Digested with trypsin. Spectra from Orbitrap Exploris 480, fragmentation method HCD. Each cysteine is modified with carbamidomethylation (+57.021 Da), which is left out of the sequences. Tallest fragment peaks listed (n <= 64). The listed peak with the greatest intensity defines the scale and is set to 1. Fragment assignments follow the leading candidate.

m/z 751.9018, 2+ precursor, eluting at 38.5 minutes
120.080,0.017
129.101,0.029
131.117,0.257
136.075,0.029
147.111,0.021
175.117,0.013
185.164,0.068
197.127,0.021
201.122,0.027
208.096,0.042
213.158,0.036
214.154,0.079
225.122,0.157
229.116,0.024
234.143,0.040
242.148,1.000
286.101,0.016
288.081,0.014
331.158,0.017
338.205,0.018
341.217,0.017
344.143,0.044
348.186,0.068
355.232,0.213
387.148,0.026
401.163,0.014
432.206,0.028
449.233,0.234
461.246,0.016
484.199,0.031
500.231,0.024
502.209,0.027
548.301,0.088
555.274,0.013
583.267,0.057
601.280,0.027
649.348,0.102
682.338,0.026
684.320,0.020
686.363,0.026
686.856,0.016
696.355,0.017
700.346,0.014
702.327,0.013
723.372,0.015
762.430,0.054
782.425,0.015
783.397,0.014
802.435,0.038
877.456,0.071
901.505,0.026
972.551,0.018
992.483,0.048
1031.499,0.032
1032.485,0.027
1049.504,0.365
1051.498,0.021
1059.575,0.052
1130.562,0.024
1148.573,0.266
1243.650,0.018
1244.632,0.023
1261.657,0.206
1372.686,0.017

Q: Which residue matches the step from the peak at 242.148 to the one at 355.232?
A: The residue matching the gap of 113.084 is leucine or isoleucine (L/I), residue mass 113.084.

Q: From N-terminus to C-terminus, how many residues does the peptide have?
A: Peptide length = 14 residues.

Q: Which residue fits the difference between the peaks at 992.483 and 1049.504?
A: A gap of 57.021 fits glycine (G), residue mass 57.021.

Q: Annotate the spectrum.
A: y1 +K = 147.111, y2 +S = 234.143, y3 +N = 348.186, y4 +T = 449.233, y5 +V = 548.301, y6 +T = 649.348, y7 +L = 762.430, y8 +D = 877.456, y9 +D = 992.483, y10 +G = 1049.504, y11 +V = 1148.573, y12 +I = 1261.657, b2 +LQ = 242.148, b3 +I = 355.232, y1-H2O = 129.101, y3-NH3 = 331.158, y4-NH3 = 432.206, y10-H2O = 1031.499, y10-NH3 = 1032.485, y11-H2O = 1130.562, y12-H2O = 1243.650, y12-NH3 = 1244.632, y13-NH3 = 1372.686, b2-NH3 = 225.122, b3-NH3 = 338.205, a2 = 214.154, int IV-CO = 185.164, int TV = 201.122, int IV = 213.158, int DL = 229.116, int GDD = 288.081, int QIV = 341.217, int DDL = 344.143, int VGDD = 387.148, int GDDL = 401.163

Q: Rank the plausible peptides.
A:
1. LQIVGDDLTVTNSK, firm

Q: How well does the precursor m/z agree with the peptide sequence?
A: The theoretical m/z is 751.9067, which gives an error of -6.5 ppm.

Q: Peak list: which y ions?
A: y1, y2, y3, y4, y5, y6, y7, y8, y9, y10, y11 and y12.

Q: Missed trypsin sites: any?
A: No missed cleavages.